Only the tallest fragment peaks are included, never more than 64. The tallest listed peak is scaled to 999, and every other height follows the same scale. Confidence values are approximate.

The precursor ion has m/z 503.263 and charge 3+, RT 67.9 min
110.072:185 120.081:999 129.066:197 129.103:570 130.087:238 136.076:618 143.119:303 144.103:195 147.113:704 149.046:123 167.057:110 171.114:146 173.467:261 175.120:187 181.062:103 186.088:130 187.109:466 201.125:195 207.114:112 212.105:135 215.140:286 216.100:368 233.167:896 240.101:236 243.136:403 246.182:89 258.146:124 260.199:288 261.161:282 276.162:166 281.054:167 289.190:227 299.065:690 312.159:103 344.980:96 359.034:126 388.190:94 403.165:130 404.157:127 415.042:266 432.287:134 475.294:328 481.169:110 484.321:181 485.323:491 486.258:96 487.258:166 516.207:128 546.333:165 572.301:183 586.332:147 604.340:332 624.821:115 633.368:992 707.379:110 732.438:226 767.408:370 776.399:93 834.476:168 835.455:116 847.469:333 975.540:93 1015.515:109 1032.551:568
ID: LFSQGQDVSNK[Carboxymethyl]VK (0.75)
Identified fragments: F immonium at 120.081 | y5 at 633.368 | a2 at 233.167 | y1 at 147.113 | y1-H2O at 129.103 | y9 at 1032.551 | y7 at 847.469 | b2 at 261.161 | y1-NH3 at 130.087 | y6 at 732.438 | y10-NH3++ at 572.301 | int. VSNK[Carboxymethyl] at 487.258 | y4 at 546.333 | y3 at 432.287 | y9-NH3 at 1015.515 | int. SNK[Carboxymethyl] at 388.190 | y8 at 975.540 | y2 at 246.182

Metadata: Species: Homo sapiens. Cleaved with trypsin. Mass spectrometer used: Orbitrap Fusion.